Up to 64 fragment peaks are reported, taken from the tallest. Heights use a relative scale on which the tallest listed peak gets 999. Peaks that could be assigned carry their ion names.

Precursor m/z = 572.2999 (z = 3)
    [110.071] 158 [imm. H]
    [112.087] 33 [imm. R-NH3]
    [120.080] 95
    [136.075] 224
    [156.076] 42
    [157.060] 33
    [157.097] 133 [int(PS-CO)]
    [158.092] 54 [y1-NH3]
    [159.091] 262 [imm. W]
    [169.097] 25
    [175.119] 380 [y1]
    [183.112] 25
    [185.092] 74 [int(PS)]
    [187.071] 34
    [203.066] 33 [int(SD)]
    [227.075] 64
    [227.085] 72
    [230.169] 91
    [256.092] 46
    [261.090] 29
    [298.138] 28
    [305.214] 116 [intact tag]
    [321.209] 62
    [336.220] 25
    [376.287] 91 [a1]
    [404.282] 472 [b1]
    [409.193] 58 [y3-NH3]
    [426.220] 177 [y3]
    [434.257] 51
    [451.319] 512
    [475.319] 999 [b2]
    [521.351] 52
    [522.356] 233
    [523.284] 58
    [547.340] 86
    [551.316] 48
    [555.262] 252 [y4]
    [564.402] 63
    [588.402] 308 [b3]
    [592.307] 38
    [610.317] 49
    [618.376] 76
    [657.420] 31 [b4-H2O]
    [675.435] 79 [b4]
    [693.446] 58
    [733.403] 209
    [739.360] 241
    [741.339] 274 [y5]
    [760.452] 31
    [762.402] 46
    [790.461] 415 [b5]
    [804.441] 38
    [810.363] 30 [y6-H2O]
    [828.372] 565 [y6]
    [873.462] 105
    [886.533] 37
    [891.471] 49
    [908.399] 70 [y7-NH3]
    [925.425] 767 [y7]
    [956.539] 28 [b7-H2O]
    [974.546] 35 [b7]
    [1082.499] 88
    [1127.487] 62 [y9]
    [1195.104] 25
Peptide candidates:
1. [+304.2071]-VAISDPSWENHR 0.99
Modifications: a TMTpro tag on the N-terminus
Monoisotopic mass: 1713.8759 Da
Backbone bonds with an ion: 10 of 11
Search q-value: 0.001
Precursor neutral mass: 1713.878 Da

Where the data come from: The proteins were cleaved with trypsin. Data were collected on Orbitrap Exploris 480. Where isotope peaks gave a fragment's charge, it was converted to its singly charged m/z.